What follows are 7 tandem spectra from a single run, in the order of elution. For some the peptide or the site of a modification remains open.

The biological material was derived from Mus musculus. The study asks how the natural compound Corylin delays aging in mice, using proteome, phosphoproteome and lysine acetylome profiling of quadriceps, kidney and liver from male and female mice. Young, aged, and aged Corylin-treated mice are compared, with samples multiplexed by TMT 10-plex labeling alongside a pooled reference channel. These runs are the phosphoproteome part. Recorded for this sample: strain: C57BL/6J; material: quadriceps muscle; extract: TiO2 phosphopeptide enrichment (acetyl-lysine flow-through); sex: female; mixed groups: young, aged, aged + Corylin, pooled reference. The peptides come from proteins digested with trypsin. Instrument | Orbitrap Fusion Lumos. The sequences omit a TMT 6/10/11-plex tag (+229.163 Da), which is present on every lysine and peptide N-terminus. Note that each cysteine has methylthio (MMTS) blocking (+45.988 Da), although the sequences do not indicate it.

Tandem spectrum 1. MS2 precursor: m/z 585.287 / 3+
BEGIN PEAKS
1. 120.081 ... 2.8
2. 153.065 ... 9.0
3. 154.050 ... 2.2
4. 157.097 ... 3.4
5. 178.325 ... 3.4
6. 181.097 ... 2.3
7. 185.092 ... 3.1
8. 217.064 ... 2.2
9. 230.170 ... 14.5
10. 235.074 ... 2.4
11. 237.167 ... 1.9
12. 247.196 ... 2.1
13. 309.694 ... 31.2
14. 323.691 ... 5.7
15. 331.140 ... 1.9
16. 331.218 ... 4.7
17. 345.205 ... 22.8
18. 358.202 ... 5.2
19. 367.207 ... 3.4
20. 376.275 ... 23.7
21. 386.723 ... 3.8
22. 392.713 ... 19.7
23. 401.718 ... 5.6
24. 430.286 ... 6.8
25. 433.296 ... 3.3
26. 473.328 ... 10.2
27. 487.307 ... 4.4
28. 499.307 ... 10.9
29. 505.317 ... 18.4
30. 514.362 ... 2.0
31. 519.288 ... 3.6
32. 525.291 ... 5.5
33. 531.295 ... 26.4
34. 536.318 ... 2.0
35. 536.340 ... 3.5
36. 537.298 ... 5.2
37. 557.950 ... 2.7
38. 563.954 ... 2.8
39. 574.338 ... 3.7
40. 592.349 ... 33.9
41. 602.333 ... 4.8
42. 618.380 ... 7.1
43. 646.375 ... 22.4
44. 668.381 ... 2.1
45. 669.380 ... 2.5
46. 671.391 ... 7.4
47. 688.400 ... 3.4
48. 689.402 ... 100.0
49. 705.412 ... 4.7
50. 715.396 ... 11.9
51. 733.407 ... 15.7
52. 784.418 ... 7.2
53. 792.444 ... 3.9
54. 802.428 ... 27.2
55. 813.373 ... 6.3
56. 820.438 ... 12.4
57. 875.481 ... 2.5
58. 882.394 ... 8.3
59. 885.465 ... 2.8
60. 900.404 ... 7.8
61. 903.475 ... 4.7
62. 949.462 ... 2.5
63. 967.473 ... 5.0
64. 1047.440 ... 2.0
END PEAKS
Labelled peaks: 120.081 immonium F, 157.097 internal PS-CO, 185.092 internal PS, 217.064 internal SM[Oxidation]-H2O, 230.170 tag ion, 235.074 internal SM[Oxidation], 331.218 b1, 345.205 y4++, 376.275 y1, 430.286 b2, 487.307 y2-H2O, 499.307 b3-H3PO4, 505.317 y2, 563.954 parent-CH4SO+++, 574.338 y3-H2O, 592.349 y3, 646.375 b4-H3PO4, 671.391 y4-H2O, 689.402 y4, 733.407 b5-H3PO4, 813.373 b5-H2O, 820.438 b6-H3PO4, 900.404 b6-H2O, 967.473 b7-H3PO4, 1047.440 b7-H2O
Peptide matches:
1) TVS[Phospho]FSSM[Oxidation]PSEK - very high, 99%
Chemical formula: C67[13C]8H123N14[15N]2O27PS
Intensity explained: 57%
Observed mass: 1752.839 Da
Order taken from the database: S3-M7

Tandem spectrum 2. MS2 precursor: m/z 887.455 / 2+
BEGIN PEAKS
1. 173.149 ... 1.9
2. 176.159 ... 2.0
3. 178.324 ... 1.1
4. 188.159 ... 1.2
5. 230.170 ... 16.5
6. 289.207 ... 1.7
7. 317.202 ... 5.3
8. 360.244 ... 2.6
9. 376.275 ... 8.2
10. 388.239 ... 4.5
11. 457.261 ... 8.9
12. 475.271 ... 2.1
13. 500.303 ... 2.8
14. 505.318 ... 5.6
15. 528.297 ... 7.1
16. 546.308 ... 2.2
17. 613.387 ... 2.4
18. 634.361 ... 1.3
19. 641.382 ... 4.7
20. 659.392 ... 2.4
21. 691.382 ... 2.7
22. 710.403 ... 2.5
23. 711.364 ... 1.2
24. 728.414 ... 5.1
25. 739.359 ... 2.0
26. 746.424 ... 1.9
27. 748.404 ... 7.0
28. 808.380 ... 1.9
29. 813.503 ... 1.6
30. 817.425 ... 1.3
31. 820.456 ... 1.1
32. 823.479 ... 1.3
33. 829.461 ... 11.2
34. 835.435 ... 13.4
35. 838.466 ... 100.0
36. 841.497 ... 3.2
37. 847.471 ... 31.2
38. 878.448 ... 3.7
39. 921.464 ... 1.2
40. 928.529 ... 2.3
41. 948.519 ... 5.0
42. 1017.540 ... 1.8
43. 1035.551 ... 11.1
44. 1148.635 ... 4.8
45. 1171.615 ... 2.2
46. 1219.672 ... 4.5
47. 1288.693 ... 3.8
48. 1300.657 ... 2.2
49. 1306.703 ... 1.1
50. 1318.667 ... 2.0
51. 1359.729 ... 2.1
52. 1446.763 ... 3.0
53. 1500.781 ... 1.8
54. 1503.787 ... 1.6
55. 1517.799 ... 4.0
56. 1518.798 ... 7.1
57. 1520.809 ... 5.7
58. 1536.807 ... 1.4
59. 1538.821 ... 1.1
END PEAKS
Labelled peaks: 230.170 tag ion, 289.207 a1, 317.202 b1, 360.244 a2, 376.275 y1, 388.239 b2, 457.261 b3-H3PO4, 505.318 y2, 528.297 b4-H3PO4, 634.361 y3, 641.382 b5-H3PO4, 691.382 y4, 711.364 a5, 728.414 b6-H3PO4, 739.359 b5, 748.404 y5, 808.380 b6-H2O, 817.425 y6-H2O, 835.435 y6, 838.466 parent-H3PO4++, 841.497 b7-H3PO4, 878.448 parent-H2O++, 921.464 b7-H2O, 928.529 b8-H3PO4, 948.519 y7, 1017.540 y8-H2O, 1035.551 y8, 1148.635 y9, 1171.615 b11-H3PO4, 1219.672 y10, 1288.693 y11-H3PO4, 1300.657 b12-H3PO4, 1359.729 y12-H3PO4
Peptide matches:
1) SAS[Phospho]ALSISGGEEK - very high, 99%
Chemical formula: C66[13C]8H127N16[15N]2O29P
Intensity explained: 72%
Observed mass: 1772.895 Da
Order taken from the database: none

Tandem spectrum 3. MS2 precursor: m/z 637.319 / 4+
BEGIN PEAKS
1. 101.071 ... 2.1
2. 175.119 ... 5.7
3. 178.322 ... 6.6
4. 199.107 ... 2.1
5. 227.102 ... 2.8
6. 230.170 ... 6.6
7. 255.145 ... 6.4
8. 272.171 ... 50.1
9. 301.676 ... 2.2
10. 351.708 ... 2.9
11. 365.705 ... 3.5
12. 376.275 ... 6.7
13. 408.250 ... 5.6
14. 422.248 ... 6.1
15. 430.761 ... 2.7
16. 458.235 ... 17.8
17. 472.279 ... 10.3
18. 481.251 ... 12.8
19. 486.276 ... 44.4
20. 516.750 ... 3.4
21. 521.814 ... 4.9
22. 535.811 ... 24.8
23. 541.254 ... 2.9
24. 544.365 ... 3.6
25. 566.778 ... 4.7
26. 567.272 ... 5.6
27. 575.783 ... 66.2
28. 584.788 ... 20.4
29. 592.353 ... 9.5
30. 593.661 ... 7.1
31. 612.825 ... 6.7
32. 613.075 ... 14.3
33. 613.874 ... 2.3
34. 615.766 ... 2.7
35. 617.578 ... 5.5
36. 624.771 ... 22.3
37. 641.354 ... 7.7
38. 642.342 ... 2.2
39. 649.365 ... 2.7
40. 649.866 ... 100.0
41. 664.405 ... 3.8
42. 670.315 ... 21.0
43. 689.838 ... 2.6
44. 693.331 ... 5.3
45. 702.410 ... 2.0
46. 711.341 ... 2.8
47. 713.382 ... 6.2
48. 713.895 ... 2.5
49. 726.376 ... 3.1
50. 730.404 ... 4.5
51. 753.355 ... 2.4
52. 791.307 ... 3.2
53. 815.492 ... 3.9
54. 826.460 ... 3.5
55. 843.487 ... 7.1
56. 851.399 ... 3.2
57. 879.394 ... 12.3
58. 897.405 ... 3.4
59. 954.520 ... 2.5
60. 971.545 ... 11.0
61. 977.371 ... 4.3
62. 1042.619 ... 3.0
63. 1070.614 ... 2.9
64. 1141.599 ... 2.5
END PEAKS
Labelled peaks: 101.071 immonium Q, 175.119 y1, 199.107 internal EP-CO, 227.102 internal EP, 230.170 tag ion, 255.145 y2-NH3, 272.171 y2, 301.676 b3++, 365.705 b5++, 422.248 b6++, 458.235 y4, 486.276 b7++, 535.811 b8++, 575.783 y11-H3PO4++, 592.353 b9++, 612.825 parent-H3PO4++++, 613.075 parent-H3PO4++++ iso1, 615.766 y11-H2O++, 624.771 y11++, 641.354 b4-H2O, 642.342 b4-NH3, 649.866 b10++, 670.315 y6, 689.838 y13-H3PO4++, 702.410 a5, 713.382 b5-NH3, 730.404 b5, 753.355 y7-H3PO4, 815.492 a6, 826.460 b6-NH3, 843.487 b6, 954.520 b7-NH3, 971.545 b7, 1042.619 a8, 1070.614 b8
Peptide matches:
1) RSEGALQVLDPGSRT[Phospho]PDGEPR - moderate, 80%
2) RSEGALQVLDPGS[Phospho]RTPDGEPR - very low, 15%
Observed mass: 2545.247 Da

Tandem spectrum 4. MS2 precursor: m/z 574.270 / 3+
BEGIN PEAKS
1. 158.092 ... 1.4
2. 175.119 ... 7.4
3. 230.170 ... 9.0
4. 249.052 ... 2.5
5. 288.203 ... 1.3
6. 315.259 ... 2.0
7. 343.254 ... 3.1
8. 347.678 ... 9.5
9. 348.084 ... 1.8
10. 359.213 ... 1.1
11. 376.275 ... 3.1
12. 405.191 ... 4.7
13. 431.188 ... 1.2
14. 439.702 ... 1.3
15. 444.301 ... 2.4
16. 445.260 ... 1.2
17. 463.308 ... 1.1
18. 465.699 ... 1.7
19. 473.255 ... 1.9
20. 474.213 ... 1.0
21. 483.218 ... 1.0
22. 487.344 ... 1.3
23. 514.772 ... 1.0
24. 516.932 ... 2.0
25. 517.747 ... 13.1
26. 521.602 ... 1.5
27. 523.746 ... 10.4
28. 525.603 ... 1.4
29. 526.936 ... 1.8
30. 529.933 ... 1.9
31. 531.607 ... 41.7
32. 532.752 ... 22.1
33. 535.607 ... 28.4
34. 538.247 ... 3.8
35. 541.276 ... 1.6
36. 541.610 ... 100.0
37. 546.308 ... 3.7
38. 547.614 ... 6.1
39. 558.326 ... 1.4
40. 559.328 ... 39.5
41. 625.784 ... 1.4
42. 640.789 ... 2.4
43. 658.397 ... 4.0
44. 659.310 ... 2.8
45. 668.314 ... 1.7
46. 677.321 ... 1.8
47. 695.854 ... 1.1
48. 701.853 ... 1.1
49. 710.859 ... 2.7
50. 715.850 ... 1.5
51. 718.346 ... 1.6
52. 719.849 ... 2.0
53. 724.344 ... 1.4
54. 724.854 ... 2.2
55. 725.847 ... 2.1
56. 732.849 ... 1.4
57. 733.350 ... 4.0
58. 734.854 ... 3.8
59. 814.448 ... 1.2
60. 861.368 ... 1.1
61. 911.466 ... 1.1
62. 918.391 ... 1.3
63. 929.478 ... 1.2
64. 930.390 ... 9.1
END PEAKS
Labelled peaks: 158.092 y1-NH3, 175.119 y1, 230.170 tag ion, 288.203 y2, 315.259 a1, 343.254 b1, 347.678 y5++, 405.191 y6++, 439.702 y7-H3PO4++, 444.301 b2, 483.218 y8-H3PO4++, 532.752 y9-H3PO4++, 538.247 y4, 541.610 parent-H3PO4+++, 559.328 b3, 640.789 y11-H3PO4++, 658.397 b4, 668.314 b10-H3PO4++, 677.321 y5-NH3, 724.854 b11-H3PO4++, 814.448 b6-H3PO4, 929.478 b7-H3PO4
Peptide matches:
1) ITDVSS[Phospho]DRCTIR - high, 90%
2) ITDVS[Phospho]SDRCTIR - very low, 10%
Chemical formula: C63[13C]4H119N19[15N]O26PS2
Intensity explained: 56%
Observed mass: 1719.788 Da
Order taken from the database: S5-S6, C9-T10

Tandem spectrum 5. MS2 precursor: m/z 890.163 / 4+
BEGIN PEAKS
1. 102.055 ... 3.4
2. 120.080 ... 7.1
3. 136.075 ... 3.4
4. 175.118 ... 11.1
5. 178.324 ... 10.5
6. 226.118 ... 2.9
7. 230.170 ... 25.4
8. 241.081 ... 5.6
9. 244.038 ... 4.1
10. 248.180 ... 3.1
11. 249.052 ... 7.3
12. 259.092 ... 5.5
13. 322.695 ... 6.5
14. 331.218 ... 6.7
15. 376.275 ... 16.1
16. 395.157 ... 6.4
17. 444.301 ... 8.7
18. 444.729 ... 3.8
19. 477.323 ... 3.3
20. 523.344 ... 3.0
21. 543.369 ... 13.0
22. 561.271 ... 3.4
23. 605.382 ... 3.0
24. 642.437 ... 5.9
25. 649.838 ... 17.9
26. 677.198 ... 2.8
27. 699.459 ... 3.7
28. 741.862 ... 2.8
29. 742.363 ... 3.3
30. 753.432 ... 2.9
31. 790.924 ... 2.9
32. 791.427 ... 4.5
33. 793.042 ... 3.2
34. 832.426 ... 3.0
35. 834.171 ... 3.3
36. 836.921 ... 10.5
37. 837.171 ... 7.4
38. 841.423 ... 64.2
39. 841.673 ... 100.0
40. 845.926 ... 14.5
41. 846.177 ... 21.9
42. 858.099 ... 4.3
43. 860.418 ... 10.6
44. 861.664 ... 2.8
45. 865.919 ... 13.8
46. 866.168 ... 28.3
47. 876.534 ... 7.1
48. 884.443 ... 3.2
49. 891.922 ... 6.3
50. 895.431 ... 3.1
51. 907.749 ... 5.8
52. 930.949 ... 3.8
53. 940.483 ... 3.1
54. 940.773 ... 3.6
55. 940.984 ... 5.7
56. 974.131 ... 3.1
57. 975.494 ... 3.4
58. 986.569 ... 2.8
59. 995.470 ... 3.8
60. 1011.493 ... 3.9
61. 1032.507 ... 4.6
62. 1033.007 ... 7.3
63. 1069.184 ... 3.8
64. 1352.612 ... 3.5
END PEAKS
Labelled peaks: 102.055 immonium E, 136.075 immonium Y, 175.118 y1, 230.170 tag ion, 322.695 y5++, 331.218 b1, 444.301 b2, 444.729 y7++, 543.369 b3, 642.437 b4, 649.838 y11-H3PO4++, 699.459 b5, 790.924 b13++, 791.427 b13++ iso1, 940.483 b16++, 940.984 b16++ iso1, 986.569 b8, 1032.507 b18-H3PO4++, 1033.007 b18-H3PO4++ iso1
Peptide matches:
1) TLVVGSAESYTSRPSDS[Phospho]DVS[Phospho]LEEDREALR - low, 60%
2) TLVVGSAESYTSRPS[Phospho]DSDVS[Phospho]LEEDREALR - very low, 15%
3) other - very low, 25%
Observed mass: 3556.623 Da

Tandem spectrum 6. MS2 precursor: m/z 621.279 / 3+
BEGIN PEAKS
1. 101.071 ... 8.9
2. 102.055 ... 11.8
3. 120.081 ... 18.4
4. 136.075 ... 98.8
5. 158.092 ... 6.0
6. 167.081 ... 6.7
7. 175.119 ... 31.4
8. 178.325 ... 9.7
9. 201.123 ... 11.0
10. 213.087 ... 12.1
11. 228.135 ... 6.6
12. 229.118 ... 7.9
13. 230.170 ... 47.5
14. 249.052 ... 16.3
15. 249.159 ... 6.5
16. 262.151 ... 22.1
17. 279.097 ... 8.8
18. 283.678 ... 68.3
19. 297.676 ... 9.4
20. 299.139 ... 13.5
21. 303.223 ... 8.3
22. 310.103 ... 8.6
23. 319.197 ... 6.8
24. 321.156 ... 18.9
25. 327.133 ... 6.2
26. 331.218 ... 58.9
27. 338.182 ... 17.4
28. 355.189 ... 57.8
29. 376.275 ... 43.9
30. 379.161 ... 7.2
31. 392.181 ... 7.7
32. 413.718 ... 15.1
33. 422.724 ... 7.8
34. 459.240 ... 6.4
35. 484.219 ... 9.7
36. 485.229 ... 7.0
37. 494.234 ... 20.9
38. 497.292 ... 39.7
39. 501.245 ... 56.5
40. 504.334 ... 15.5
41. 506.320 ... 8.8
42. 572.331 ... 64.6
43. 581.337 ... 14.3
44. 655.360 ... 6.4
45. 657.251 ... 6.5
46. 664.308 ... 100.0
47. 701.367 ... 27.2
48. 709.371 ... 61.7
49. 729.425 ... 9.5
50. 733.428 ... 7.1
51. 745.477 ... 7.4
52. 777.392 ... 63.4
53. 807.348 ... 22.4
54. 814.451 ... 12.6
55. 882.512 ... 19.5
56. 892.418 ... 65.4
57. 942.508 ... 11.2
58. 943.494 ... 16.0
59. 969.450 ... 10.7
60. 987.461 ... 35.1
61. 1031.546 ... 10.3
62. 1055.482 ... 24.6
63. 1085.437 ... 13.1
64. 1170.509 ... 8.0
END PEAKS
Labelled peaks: 136.075 immonium Y, 158.092 y1-NH3, 175.119 y1, 201.123 internal DL-CO, 213.087 internal PD, 229.118 internal DL, 230.170 tag ion, 279.097 internal DY, 299.139 internal YY-CO, 303.223 a1, 321.156 y2-NH3, 327.133 internal YY, 331.218 b1, 338.182 y2, 392.181 internal YDL, 484.219 y3-NH3, 497.292 b3-H3PO4, 501.245 y3, 664.308 y4, 709.371 b5-H3PO4, 777.392 y5, 807.348 b5, 892.418 y6, 987.461 b7-H3PO4, 1055.482 y7, 1085.437 b7, 1170.509 y8
Peptide matches:
1) TPS[Phospho]PDYDLYYYR - very high, 98%
Chemical formula: C81[13C]4H118N16[15N]O28P
Intensity explained: 58%
Observed mass: 1860.815 Da
Order taken from the database: P2-P4

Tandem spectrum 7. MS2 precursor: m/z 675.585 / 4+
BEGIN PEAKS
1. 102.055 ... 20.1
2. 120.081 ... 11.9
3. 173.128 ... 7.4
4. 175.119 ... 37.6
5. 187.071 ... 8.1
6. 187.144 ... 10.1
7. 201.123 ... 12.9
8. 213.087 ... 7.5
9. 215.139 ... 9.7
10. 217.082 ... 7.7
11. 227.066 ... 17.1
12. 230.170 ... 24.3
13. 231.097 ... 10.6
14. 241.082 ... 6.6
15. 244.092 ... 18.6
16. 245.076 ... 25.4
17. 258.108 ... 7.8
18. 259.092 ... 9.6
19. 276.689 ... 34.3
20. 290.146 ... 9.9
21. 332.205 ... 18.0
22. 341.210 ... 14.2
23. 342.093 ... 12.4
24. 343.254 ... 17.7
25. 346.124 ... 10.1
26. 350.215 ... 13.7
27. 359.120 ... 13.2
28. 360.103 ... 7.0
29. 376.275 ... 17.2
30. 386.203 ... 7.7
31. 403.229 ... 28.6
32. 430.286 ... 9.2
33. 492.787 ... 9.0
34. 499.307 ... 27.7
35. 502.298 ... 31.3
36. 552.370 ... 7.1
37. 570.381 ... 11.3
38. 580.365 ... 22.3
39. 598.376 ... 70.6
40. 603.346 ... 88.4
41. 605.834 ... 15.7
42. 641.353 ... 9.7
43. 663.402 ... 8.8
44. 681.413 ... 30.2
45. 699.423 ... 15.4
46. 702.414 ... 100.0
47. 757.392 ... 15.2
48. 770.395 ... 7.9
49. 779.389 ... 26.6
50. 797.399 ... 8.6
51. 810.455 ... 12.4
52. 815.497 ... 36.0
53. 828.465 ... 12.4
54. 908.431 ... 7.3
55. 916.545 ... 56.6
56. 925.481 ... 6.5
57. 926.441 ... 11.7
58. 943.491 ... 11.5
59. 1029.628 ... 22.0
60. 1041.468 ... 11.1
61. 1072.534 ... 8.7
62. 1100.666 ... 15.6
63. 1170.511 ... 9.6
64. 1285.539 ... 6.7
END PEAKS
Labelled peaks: 102.055 immonium E, 173.128 internal VT-CO, 175.119 y1, 187.071 internal DA, 187.144 internal LT-CO, 201.123 internal VT, 213.087 internal TE-H2O, 215.139 internal LT, 217.082 internal ED-CO, 227.066 internal ED-H2O, 230.170 tag ion, 231.097 internal TE, 244.092 internal DQ, 245.076 internal ED, 258.108 internal DAA, 290.146 y2, 342.093 internal DED-H2O, 343.254 b1, 346.124 internal TED, 359.120 internal DQD, 360.103 internal DED, 386.203 y3-NH3, 403.229 y3, 430.286 b2, 499.307 b3-H3PO4, 502.298 y4, 598.376 b4-H3PO4, 603.346 y5, 699.423 b5-H3PO4, 702.414 y6, 779.389 b5-H2O, 797.399 b5, 815.497 y7, 828.465 b6-H3PO4, 908.431 b6-H2O, 916.545 y8, 926.441 b6, 943.491 b7-H3PO4, 1029.628 y9, 1041.468 b7, 1072.534 b8-H3PO4, 1100.666 y10, 1170.511 b8, 1285.539 b9
Peptide matches:
1) LSS[Phospho]VTEDEDQDAALTIVTVLDR - high, 95%
Chemical formula: C108[13C]4H189N27[15N]O46P
Intensity explained: 77%
Observed mass: 2698.311 Da
Order taken from the database: S3-T5, Q10-A12